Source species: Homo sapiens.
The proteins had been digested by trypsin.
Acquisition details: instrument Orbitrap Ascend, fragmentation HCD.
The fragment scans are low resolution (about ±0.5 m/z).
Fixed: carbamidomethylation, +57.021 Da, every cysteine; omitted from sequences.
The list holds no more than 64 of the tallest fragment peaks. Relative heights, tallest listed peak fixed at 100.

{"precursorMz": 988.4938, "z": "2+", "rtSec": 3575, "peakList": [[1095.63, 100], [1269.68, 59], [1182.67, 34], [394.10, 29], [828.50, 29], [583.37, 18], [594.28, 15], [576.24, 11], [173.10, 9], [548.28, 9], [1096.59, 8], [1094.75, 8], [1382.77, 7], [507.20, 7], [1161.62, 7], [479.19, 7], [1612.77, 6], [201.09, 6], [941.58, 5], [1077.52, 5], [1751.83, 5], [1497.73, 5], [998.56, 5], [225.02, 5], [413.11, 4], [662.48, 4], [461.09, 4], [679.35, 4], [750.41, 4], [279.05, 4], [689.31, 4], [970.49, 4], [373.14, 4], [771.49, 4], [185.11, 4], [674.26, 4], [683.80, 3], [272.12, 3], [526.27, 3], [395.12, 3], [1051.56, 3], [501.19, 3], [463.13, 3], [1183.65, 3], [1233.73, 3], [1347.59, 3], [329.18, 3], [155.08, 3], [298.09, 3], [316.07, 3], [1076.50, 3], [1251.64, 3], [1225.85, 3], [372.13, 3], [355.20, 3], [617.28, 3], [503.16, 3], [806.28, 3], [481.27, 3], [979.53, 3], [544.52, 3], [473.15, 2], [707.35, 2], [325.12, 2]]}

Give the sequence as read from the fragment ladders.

For precursor m/z 988.4938 and charge 2+: neutral mass 1974.973 Da.

y ions in order from the C-terminus, measured from water plus a proton (19.018):
y ion 185.11: +166.09 = a gap of unknown composition
y ion 272.12: +87.01 = S
y ion 373.14: +101.02 = T
y ion 583.37: +210.23 = a gap that could be L/I + P
y ion 771.49: +188.12 = a gap that could be G + M, or S + T
y ion 828.50: +57.01 = G
y ion 941.58: +113.08 = L/I
y ion 998.56: +56.98 = G
y ion 1095.63: +97.07 = P
y ion 1182.67: +87.04 = S
y ion 1269.68: +87.01 = S
y ion 1382.77: +113.09 = L/I
y ion 1497.73: +114.96 = D
y ion 1612.77: +115.04 = D
MH+ - last y ion: 363.21 = a gap of unknown composition

From a start of one proton (1.007), the b ions read from the N-terminal end:
b2 201.09: +200.08 = a gap that could be A + E, or L/I + S, or T + V
b4 479.19: +278.10 = a gap that could be D + Y, or F + M, or M + M(+15.99)
b5 594.28: +115.09 = D
b6 707.35: +113.07 = L/I

From b 201.09, y 1612.77 and the neutral mass: 163.13 = Y

So far the sequence reads [gap 200.08]YDDLSSPGLG[gap 188.12][gap 210.23]TS[gap 166.09], with masses in place of the unread parts. Each L may be isoleucine.

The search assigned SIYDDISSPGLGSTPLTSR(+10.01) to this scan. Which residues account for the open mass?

SI accounts for the 200.08 gap (calc. 200.116).
ST accounts for the 188.12 gap (calc. 188.080).
PL accounts for the 210.23 gap (calc. 210.137).
R(+10.01) accounts for the 166.09 gap (calc. 166.109).
Peptide mass: 1974.977 Da (calculated).

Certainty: 99%
Fragment assignments:
y11: 1095.63
y13: 1269.68
y12: 1182.67
y8: 828.50
y5: 583.37
b5: 594.28
b5-H2O: 576.24
a2: 173.10
y11^2+: 548.28
y11 M+1: 1096.59
y14: 1382.77
b4: 479.19
y16: 1612.77
b2: 201.09
y9: 941.58
y11-H2O: 1077.52
y15: 1497.73
y10: 998.56
b4-H2O: 461.09
a6: 679.35
b6-H2O: 689.31
y3: 373.14
y7: 771.49
y1: 185.11
y2: 272.12
y12 M+1: 1183.65
y13-H2O: 1251.64
y3-H2O: 355.20
precursor-H2O^2+: 979.53
b6: 707.35